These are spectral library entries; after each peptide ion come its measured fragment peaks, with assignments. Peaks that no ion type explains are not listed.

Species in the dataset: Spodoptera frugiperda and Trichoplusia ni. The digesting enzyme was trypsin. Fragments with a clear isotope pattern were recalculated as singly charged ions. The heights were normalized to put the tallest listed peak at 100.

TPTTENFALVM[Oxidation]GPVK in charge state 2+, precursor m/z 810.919
120.081	37	imm. F
129.102	45	y1-H2O
130.086	28	y1-NH3
147.113	54	y1
171.113	100	a2
191.118	23	internal-FA-CO
199.108	83	b2
219.113	65	internal-FA
282.145	40	b3-H2O
300.156	27	b3
343.234	24	y3
400.256	67	y4
483.293	54	y5-CH4SO
547.292	52	y5
582.361	35	y6-CH4SO
646.363	33	y6
695.445	32	y7-CH4SO
766.483	50	y8-CH4SO
830.482	45	y8
913.551	38	y9-CH4SO
977.552	30	y9
1027.594	48	y10-CH4SO
1091.591	34	y10
1156.636	32	y11-CH4SO
1257.684	29	y12-CH4SO
1358.732	24	y13-CH4SO
P(correct): 99%